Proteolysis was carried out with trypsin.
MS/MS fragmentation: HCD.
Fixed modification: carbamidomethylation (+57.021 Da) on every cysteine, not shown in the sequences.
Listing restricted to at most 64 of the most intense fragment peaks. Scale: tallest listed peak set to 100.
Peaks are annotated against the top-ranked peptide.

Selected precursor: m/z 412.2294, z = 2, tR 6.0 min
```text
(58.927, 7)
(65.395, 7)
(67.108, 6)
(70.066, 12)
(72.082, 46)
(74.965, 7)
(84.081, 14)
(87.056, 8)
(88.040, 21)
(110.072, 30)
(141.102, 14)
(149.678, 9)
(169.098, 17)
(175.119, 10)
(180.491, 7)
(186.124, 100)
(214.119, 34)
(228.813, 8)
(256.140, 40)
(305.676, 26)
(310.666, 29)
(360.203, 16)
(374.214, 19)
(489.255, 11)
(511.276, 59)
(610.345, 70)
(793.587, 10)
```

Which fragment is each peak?
* 175.12 = y1
* 374.21 = y3
* 511.28 = y4
* 256.14 = y4++
* 610.35 = y5
* 305.68 = y5++
* 214.12 = b2
* 87.06 = a1
* 186.12 = a2
* 72.08 = imm V
* 110.07 = imm H

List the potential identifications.
NVVHQAR (very likely)